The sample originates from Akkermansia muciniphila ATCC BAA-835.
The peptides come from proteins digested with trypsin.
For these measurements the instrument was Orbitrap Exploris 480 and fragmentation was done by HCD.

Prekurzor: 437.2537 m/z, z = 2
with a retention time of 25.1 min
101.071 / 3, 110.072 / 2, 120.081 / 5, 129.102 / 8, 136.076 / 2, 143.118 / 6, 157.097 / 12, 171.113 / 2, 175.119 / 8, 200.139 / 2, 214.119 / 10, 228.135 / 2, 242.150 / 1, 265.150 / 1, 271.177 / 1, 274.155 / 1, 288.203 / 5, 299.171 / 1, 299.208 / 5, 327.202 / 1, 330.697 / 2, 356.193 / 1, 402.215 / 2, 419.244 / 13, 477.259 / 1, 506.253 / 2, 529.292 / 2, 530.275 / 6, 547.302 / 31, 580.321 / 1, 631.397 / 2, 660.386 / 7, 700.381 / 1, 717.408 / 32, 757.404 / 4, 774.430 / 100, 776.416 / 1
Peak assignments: 101.071 is immonium Q; 129.102 is a2; 143.118 is GL-CO internal; 157.097 is b2; 171.113 is GL internal; 175.119 is y1; 214.119 is b3; 228.135 is GGL internal; 242.150 is LQ internal; 271.177 is y2-NH3; 274.155 is y4^2+; 288.203 is y2; 299.171 is GLQ internal; 299.208 is a4; 327.202 is b4; 330.697 is y5^2+; 356.193 is GGLQ internal; 402.215 is y3-NH3; 419.244 is y3; 529.292 is y4-H2O; 530.275 is y4-NH3; 547.302 is y4; 660.386 is y5; 700.381 is y6-NH3; 717.408 is y6; 757.404 is y7-NH3; 774.430 is y7
Peptide call: VGGLQMLR (0.99)
Mods: none | Chemical formula: C37H68N12O10S | Theoretical neutral mass: 872.4902 Da | Precursor error: +3.0 ppm | Intensity explained: 93% | Cleavages seen: 7 of 7 | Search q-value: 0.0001 | Protein: Polyphosphate kinase (ppk, B2UQN5) | Location: 52-59 | Measured neutral mass: 872.493 Da | Residues the ladder does not order: none